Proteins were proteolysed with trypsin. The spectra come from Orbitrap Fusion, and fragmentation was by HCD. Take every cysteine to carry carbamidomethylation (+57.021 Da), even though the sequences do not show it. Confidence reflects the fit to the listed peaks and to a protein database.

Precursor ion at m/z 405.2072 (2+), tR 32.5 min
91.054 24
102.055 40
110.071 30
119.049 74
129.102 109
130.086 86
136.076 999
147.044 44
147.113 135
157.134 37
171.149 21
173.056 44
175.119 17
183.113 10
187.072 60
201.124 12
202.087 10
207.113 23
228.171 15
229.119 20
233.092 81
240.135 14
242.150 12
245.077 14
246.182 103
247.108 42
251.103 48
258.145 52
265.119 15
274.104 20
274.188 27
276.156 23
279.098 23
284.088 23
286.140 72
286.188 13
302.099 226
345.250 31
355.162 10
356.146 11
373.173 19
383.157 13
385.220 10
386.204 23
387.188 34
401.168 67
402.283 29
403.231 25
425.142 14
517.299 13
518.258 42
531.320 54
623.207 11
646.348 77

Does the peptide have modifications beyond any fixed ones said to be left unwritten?
None.

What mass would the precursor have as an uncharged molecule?
808.400 Da. Working: subtract the proton mass 1.00728 from the m/z, then multiply by 2.

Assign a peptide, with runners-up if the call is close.
YDGEVVK
How sure: 99%
Alternatives: none close

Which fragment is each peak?
m/z 147.113: y1
m/z 246.182: y2
m/z 345.250: y3
m/z 531.320: y5
m/z 646.348: y6
m/z 279.098: b2
m/z 129.102: y1-H2O
m/z 130.086: y1-NH3
m/z 228.171: y2-H2O
m/z 251.103: a2
m/z 173.056: int(DG)
m/z 187.072: int(GE)
m/z 201.124: int(EV-CO)
m/z 229.119: int(EV)
m/z 284.088: int(DGE-H2O)
m/z 286.140: int(GEV)
m/z 302.099: int(DGE)
m/z 401.168: int(DGEV)
m/z 102.055: imm E
m/z 136.076: imm Y

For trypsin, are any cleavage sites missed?
None were missed.

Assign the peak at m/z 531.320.
Peak m/z 531.320 -> y5: the last 5 residues (GEVVK), charge 1+.